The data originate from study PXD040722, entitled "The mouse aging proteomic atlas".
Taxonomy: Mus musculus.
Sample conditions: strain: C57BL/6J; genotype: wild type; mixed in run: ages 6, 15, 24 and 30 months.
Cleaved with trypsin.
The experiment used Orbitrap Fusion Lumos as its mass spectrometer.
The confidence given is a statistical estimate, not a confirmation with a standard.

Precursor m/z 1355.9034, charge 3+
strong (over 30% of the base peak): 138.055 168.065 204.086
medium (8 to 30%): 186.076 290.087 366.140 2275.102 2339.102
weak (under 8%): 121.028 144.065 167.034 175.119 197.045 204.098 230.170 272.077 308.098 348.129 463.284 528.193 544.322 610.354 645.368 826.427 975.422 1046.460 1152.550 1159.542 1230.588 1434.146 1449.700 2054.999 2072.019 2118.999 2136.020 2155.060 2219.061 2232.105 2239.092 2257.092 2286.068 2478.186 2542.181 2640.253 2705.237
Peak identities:
y(1) 175.119
y(4) 544.322
y(5) 645.368
b(2) 463.284
b(3) 610.354
b(5) 826.427
b(6) 975.422
b(7) 1046.460
b(8) 1159.542
b(9) 1230.588
HexNAc fragment 138.055
HexNAc fragment 144.065
HexNAc-2H2O 168.065
HexNAc-H2O 186.076
HexNAc 204.086
NeuGc-H2O 290.087
NeuGc 308.098
HexHexNAc 366.140
Hex2HexNAc 528.193
Y0 2136.020
Y1 2339.102
Y2 2542.181
Putative IDs:
- [+304.2071]-GTFTDC[+45.9877]ALAN[+1929.6719]M[+15.9949]TQQIR: 0.90
From protein: Collagen alpha-2(VI) chain (Col6a2, Q02788)
Location: 146-161
Measured neutral mass: 4064.688 Da